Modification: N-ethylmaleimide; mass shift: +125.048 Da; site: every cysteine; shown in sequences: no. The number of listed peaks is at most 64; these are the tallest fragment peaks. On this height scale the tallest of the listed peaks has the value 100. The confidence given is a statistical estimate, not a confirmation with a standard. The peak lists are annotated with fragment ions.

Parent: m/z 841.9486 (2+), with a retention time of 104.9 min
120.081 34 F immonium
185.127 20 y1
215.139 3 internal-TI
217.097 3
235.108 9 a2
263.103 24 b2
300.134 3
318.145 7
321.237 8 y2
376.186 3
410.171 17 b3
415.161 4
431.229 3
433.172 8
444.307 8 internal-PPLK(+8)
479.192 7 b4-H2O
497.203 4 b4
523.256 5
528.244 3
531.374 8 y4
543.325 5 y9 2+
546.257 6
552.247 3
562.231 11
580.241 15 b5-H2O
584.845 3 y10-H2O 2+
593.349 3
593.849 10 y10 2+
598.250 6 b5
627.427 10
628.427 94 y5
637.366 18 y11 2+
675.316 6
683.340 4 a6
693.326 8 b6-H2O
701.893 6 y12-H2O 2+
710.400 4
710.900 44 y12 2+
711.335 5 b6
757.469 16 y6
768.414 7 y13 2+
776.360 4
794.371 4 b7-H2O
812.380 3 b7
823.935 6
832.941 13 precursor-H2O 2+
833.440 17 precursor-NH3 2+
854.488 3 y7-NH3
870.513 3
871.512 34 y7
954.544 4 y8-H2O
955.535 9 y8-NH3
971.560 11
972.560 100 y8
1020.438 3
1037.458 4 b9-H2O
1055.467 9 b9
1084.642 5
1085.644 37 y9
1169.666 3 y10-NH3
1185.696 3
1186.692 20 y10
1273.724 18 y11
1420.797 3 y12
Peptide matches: {"FDFSTITNEPPLK(+8)R(+10)": "confident, 99%"}
Modifications: a heavy SILAC label on K13 and a heavy SILAC label on R14
Elemental formula: C64[13C]12H117N13[15N]6O23
Cleavages seen: 12 of 13
From protein: Inositol-3-phosphate synthase (Inos, O97477)
Position in protein: 514-527
Species: Drosophila melanogaster
Stretches of unproven order: P11-L12

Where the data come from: Sample source (organism): Drosophila melanogaster. Experimental condition: strain: S2R+; material: cells; silac mix: Hakai knockdown (heavy) vs lacZ control knockdown (light), forward. Protein digestion was performed with trypsin. Instrument: Q Exactive Plus (fragmentation by HCD).